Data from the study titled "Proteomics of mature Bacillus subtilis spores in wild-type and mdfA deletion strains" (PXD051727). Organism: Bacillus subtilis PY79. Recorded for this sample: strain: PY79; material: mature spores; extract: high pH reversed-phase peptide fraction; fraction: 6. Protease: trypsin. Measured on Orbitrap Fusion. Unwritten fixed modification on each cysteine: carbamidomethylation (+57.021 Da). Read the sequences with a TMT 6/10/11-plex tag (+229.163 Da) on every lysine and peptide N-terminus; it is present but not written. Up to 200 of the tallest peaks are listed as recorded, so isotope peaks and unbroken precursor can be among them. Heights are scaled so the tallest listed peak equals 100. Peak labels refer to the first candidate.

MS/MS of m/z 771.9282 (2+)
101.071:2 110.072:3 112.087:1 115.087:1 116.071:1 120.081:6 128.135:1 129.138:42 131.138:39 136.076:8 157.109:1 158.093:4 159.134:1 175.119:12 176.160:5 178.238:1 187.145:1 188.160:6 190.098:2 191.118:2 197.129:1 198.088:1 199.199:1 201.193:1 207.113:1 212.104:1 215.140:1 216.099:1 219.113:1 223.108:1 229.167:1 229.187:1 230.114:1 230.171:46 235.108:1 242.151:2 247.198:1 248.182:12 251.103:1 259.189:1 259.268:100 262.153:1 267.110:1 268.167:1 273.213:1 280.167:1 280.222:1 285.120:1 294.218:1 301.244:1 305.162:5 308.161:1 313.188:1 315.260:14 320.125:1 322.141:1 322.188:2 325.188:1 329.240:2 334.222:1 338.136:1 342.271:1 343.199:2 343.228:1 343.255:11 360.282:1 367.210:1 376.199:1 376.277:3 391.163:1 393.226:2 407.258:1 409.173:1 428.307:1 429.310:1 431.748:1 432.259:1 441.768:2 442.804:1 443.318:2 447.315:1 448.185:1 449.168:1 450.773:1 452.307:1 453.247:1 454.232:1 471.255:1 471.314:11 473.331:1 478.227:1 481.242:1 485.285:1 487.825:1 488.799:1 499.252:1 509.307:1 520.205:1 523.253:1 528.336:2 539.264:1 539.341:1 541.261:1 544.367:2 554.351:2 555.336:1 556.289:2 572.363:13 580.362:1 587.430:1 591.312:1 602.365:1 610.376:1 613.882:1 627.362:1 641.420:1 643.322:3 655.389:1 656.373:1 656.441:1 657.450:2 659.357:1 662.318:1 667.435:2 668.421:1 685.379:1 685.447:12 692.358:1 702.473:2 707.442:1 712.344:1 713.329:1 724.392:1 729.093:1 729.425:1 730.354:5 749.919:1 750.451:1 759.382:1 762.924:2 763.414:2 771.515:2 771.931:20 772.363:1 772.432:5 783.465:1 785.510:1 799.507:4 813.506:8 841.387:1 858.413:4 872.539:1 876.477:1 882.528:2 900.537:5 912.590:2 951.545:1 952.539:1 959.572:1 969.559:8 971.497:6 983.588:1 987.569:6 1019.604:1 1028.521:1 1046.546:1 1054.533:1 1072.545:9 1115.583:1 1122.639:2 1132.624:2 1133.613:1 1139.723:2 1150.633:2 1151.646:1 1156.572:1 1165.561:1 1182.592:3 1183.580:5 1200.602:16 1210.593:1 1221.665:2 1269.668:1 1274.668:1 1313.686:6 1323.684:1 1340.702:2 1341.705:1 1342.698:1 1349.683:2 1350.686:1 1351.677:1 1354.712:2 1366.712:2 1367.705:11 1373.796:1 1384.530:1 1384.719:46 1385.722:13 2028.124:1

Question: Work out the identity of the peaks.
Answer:
y1 175.12
y2 322.19
y3 393.23
y4 556.29
y5 643.32
y6 730.35
y7 858.41
y8 971.50
y9 1072.55
y10 1200.60
b1 343.26
b2 471.31
b3 572.36
b4 685.45
b5 813.51
b6 900.54
b7 987.57
b8 1150.63
b9 1221.67
y1-H2O 157.11
y1-NH3 158.09
y2-NH3 305.16
y3-NH3 376.20
y4-NH3 539.26
y6-H2O 712.34
y6-NH3 713.33
y7-NH3 841.39
y9-H2O 1054.53
y10-H2O 1182.59
y10-NH3 1183.58
b3-H2O 554.35
b3-NH3 555.34
b4-H2O 667.44
b4-NH3 668.42
b6-H2O 882.53
b7-H2O 969.56
b8-H2O 1132.62
b8-NH3 1133.61
a1 315.26
a2 443.32
a3 544.37
a4 657.45
a5 785.51
a6 872.54
a7 959.57
a8 1122.64
precursor-H2O++ 762.92
precursor-NH3++ 763.41
precursor++ 771.93
internal SSY-H2O 320.13
internal SYA 322.14
internal QTL-H2O 325.19
internal SSY 338.14
internal QTL 343.20
internal SSYA 409.17
internal QTLQ 471.26
Q immonium 101.07
R-NH3 immonium 112.09
F immonium 120.08
Y immonium 136.08
intact tag 230.17
reporter 128.14
reporter 129.14
reporter 131.14
precursor++ 13C 772.43
b8 13C 1151.65

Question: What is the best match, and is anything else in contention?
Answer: IQTLQSSYAFR - confident

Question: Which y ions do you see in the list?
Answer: y1, y2, y3, y4, y5, y6, y7, y8, y9 and y10.

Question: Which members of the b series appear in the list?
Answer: b1, b2, b3, b4, b5, b6, b7, b8 and b9.